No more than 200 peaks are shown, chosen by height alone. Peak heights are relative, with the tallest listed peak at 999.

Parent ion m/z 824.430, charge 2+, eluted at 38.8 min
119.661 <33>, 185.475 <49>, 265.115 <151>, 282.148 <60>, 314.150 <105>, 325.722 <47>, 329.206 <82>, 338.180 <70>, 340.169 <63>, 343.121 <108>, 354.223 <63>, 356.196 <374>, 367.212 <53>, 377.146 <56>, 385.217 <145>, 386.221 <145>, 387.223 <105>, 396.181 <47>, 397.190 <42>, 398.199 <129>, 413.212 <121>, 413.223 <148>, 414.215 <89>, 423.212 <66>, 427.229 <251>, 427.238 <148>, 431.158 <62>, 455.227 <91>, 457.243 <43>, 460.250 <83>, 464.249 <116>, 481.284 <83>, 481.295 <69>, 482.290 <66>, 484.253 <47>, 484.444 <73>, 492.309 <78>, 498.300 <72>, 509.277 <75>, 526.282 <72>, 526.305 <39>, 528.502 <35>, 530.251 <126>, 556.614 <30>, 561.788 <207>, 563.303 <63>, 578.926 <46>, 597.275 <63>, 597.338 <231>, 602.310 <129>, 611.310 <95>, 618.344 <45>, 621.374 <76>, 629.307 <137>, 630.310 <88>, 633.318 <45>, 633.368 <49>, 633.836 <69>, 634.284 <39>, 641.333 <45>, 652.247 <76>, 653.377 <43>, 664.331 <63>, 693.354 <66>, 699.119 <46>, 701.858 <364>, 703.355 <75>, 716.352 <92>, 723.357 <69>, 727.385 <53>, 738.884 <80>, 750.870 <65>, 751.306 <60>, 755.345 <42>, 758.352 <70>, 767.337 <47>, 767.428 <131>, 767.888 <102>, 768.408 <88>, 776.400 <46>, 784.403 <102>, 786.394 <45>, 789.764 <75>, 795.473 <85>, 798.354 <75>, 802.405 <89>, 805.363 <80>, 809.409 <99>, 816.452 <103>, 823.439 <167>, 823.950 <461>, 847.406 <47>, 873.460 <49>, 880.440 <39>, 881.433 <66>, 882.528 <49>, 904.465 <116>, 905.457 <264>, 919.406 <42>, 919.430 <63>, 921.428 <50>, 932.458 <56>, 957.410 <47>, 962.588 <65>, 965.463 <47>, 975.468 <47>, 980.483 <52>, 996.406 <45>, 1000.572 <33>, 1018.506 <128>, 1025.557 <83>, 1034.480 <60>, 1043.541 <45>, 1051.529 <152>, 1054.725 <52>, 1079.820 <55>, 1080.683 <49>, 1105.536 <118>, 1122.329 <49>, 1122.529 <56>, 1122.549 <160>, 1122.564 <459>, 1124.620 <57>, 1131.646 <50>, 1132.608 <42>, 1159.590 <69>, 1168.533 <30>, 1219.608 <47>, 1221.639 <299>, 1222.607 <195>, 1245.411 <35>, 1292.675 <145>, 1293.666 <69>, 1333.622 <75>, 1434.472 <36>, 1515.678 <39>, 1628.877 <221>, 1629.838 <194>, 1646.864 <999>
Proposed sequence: LNQAVAFENYLHTK (prob. 0.99)
PTMs: none; Calculated mass: 1646.8417 Da; Explained intensity: 29%; Bond coverage: 9 of 13; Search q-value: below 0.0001; Order not fixed by the main ion series: N2-Q3, N9-Y10, H12-K14
Peak labels: 385.217 = y3 +HTK; 498.300 = y4 +L; 904.465 = y7 +ENY; 1051.529 = y8 +F; 1122.564 = y9 +A; 561.788 = y9++; 1221.639 = y10 +V; 611.310 = y10++; 1292.675 = y11 +A; 767.888 = y13++ +NQ; 356.196 = b3 +LNQ; 427.229 = b4 +A; 526.305 = b5 +V; 597.338 = b6 +A; 873.460 = b8 +FE; 367.212 = y3-H2O; 481.284 = y4-NH3; 1034.480 = y8-NH3; 1105.536 = y9-NH3; 602.310 = y10-H2O++; 701.858 = y12-H2O++; 338.180 = b3-H2O; 509.277 = b5-NH3; 727.385 = b7-NH3; 314.150 = internal NQA; 414.215 = internal YLH

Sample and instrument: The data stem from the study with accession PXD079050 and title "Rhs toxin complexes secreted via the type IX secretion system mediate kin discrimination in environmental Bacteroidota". Sample species: Chryseobacterium nematophagum. Conditions of this sample: material: culture supernatant (secreted proteins); genotype: wild type; time: overnight culture; extract: TCA precipitation. The digest was prepared with trypsin. Data were collected on timsTOF HT.